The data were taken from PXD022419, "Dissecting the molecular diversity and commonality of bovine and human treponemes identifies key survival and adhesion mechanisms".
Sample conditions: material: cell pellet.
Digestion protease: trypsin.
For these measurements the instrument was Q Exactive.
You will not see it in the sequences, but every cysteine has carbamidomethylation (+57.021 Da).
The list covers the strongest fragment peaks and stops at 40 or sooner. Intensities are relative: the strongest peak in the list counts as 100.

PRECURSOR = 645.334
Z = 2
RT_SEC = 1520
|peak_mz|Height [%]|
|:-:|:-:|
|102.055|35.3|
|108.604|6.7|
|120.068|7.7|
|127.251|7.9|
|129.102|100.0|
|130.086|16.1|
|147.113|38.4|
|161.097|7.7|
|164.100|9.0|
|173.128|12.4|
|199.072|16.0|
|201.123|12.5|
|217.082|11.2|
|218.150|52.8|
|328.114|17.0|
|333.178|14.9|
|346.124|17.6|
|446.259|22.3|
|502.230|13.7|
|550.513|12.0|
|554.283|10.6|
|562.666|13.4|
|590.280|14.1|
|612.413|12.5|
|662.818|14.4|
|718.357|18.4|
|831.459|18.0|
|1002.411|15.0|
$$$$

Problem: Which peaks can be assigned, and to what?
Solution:
y1 +K 147.113
y2 +A 218.150
y3 +D 333.178
y6 +GEA 590.280
y8 +LK 831.459
b2 +ES 217.082
b3 +E 346.124
y1-H2O 129.102
y1-NH3 130.086
y2-NH3 201.123
b2-H2O 199.072
b3-H2O 328.114
b5-H2O 554.283
a1 102.055

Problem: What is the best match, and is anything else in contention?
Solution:
1) ESEILKGEADAK [confident, 99%]

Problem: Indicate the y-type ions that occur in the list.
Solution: y1, y2, y3, y6 and y8.